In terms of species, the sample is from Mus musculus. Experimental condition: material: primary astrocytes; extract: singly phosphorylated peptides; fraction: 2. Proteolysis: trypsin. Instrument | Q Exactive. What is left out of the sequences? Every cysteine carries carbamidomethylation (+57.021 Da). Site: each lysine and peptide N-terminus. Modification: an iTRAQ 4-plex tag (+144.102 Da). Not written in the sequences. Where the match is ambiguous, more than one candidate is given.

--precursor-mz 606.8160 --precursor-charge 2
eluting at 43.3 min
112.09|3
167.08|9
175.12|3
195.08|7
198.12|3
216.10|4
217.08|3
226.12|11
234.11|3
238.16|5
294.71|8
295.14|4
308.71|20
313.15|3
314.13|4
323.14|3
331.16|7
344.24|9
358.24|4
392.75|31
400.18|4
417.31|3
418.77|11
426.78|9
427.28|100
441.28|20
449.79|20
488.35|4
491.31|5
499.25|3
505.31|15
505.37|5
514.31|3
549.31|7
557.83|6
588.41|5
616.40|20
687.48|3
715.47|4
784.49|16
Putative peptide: KAQVS(+79.97)PQS
Conf.: confident, 99%
Chemical formula: C43[13C]6H86N13[15N]2O18P
Bond coverage: 6 of 7
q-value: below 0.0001
Species: Mus musculus
Observed mass: 1211.617 Da
Residues the ladder does not order: Q7-S8
Fragment assignments: 392.75 = b5-H3PO4++; 441.28 = b6-H3PO4++; 616.40 = b3; 784.49 = b5-H3PO4; 505.31 = b7-H3PO4++; 331.16 = y3; 557.83 = parent-H3PO4++; 588.41 = a3; 314.13 = y3-NH3; 216.10 = y2-H2O; 400.18 = y4-H3PO4; 488.35 = b2; 358.24 = b4++; 715.47 = b4; 687.48 = a4; 417.31 = b1; 499.25 = y5-H3PO4; 313.15 = y3-H2O; 234.11 = y2; 217.08 = y2-NH3